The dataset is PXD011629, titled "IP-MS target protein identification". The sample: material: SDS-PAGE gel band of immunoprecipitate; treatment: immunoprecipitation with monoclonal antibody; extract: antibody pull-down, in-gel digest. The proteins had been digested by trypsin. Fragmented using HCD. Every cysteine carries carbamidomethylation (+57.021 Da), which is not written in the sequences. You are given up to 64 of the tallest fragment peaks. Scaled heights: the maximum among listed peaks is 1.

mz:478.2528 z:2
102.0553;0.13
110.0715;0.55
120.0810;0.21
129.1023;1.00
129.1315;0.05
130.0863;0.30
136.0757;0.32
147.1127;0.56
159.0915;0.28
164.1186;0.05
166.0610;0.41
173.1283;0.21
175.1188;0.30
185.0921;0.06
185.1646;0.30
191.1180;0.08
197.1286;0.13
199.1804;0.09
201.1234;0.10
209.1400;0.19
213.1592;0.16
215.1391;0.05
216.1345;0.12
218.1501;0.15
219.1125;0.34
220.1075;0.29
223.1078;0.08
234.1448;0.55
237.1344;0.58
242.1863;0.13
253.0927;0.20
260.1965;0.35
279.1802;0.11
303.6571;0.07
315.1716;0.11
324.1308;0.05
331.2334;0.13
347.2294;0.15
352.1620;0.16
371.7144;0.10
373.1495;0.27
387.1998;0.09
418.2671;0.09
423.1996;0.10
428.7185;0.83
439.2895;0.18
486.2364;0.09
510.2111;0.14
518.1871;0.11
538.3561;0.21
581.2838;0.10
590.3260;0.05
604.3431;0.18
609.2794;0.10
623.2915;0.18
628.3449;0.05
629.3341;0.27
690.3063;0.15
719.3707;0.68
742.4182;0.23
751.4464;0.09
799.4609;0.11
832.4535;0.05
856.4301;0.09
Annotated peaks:
y1 +K	147.1127
y2 +S	234.1448
y3 +L	347.2294
y5 +AW	604.3431
y6 +D	719.3707
y7 +H	856.4301
y7^2	428.7185
b2 +VH	237.1344
b3 +D	352.1620
b4 +A	423.1996
b5 +W	609.2794
y1-H2O	129.1023
y1-NH3	130.0863
y2-H2O	216.1345
a2	209.1400
a5	581.2838
int. HDA	324.1308
int. DAW	373.1495
int. WLS	387.1998
int. DAWL	486.2364
int. HDAW	510.2111
immonium H	110.0715
immonium W	159.0915
Possible identities: {"VHDAWLSK": "99%"}
Modifications: none
Chemical formula: C44H66N12O12
Calculated mass: 954.4923 Da
Matched intensity: 52%
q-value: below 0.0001
Organism: Homo sapiens